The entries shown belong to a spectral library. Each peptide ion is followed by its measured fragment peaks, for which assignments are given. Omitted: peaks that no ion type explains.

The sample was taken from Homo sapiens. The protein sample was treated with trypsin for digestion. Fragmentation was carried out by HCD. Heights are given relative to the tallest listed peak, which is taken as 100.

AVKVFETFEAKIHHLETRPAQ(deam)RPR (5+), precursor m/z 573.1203
[110.07, 25] "imm(H)"
[120.08, 100] "imm(F)"
[143.12, 56] "a2"
[200.14, 16] "AK internal"
[221.13, 25] "TF-CO internal"
[249.12, 42] "TF internal"
[251.15, 18] "IH internal"
[277.12, 30] "FE internal"
[328.19, 16] "y8+++"
[378.17, 15] "FET internal"
[398.28, 28] "b4"
[454.59, 15] "y11+++"
[491.78, 40] "y8++"
[500.27, 23] "y12+++"
[547.80, 21] "y9-NH3++"
[556.31, 33] "y9++"
[604.35, 44] "y15+++"
[612.85, 40] "y10++"
[647.36, 18] "y16+++"
[672.37, 26] "y11-H2O++"
[673.87, 17] "b12-NH3++"
[681.38, 52] "y11++"
[696.38, 20] "y17+++"
[725.41, 20] "y6"
[730.07, 22] "y18+++"
[730.40, 38] "y18+++ 13C"
[741.40, 18] "y12-NH3++"
[749.91, 53] "y12++"
[773.08, 16] "y19+++"
[806.45, 22] "y13++"
[822.11, 18] "y20+++"
How sure: almost certain

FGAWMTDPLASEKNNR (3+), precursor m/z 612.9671
[120.08, 50] "imm(F)"
[159.09, 45] "imm(W)"
[177.10, 11] "a2"
[183.15, 9] "PL-CO internal"
[187.09, 10] "b2-H2O"
[205.10, 55] "b2"
[211.15, 7] "PL internal"
[258.13, 13] "b3-H2O"
[276.14, 15] "b3"
[514.78, 100] "y9++"
[531.30, 9] "y4"
[572.29, 17] "y10++"
[622.82, 39] "y11++"
[688.34, 45] "y12++"
[747.38, 24] "y6"
[781.38, 19] "y13++"
[818.42, 30] "y7"
[845.42, 9] "y15++"
[931.50, 9] "y8"
[1028.56, 47] "y9"
[1143.59, 9] "y10"
[1244.63, 12] "y11"
How sure: almost certain